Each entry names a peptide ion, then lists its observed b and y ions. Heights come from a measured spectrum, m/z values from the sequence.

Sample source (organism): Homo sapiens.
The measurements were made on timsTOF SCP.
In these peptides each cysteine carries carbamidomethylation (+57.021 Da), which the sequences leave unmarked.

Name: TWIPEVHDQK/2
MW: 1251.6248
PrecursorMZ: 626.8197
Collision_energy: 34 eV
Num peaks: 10
275.171 399 y2
288.134 999 b2
390.198 50 y3
401.218 187 b3
527.257 303 y4
626.326 217 y5
627.314 166 b5
755.368 156 y6
852.421 525 y7
965.505 298 y8

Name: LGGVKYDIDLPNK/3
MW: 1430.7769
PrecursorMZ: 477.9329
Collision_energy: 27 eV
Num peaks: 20
261.156 426 y2
358.208 999 y3
367.198 435 b7++
455.298 385 b5
471.293 727 y4
553.298 748 y9++
586.320 468 y5
586.322 468 b11++
602.832 539 y10++
618.361 272 b6
631.343 589 y11++
643.343 385 b12++
659.854 313 y12++
699.404 355 y6
733.388 598 b7
814.430 669 y7
846.472 213 b8
961.499 247 b9
977.494 318 y8
1105.589 380 y9

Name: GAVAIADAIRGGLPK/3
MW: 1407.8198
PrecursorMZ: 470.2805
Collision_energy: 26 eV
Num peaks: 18
228.134 490 b3
244.166 446 y2
299.171 588 b4
357.250 372 y3
406.261 999 y8++
412.255 504 b5
463.775 646 y9++
471.293 387 y5
499.293 607 y10++
555.835 671 y11++
591.354 685 y12++
640.888 563 y13++
740.478 338 y7
811.515 309 y8
926.542 264 y9
938.542 333 b10
997.579 568 y10
1110.663 299 y11

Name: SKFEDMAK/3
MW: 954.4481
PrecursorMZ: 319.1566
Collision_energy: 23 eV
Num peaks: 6
349.190 999 y3
363.203 867 b3
464.217 470 y4
492.245 132 b4
593.260 493 y5
740.328 470 y6

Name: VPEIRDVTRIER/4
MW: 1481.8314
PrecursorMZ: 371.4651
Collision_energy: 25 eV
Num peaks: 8
387.235 999 y6++
417.246 302 y3
444.749 776 y7++
579.341 256 y9++
643.862 848 y10++
674.394 434 y5
692.389 368 y11++
710.383 276 b6

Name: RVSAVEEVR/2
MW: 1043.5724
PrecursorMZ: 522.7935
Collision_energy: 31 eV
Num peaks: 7
274.187 999 y2
414.246 251 b4
532.273 112 y4
631.341 220 y5
771.400 776 b7
870.468 301 b8
888.479 264 y8

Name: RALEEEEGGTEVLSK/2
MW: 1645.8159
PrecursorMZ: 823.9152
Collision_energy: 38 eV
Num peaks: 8
234.145 340 y2
347.229 263 y3
446.297 999 y4
470.272 236 b4
575.340 345 y5
728.357 232 b6
857.400 141 b7
1201.533 186 b11

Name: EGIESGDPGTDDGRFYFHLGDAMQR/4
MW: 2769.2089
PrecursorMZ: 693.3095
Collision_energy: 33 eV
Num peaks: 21
300.155 850 b3
429.198 760 b4
434.218 328 y3
464.227 820 y8++
505.255 701 y4
516.230 455 b5
537.761 731 y9++
620.282 537 y5
677.304 999 y6
688.278 440 b7
790.388 306 y7
799.388 977 y13++
914.415 283 y15++
927.447 552 y8
964.939 671 y16++
993.450 805 y17++
1041.976 671 y18++
1058.427 358 b11
1074.515 320 y9
1099.490 388 y19++
1128.000 358 y20++

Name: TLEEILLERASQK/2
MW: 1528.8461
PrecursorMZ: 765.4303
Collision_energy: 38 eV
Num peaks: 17
275.171 579 y2
344.182 503 b3
362.203 939 y3
433.241 68 y4
473.224 999 b4
586.308 961 b5
589.342 743 y5
699.392 586 b6
718.384 736 y6
831.468 413 y7
944.552 841 y8
1057.636 886 y9
1097.620 691 b9
1186.679 248 y10
1255.689 83 b11
1315.722 300 y11
1383.748 158 b12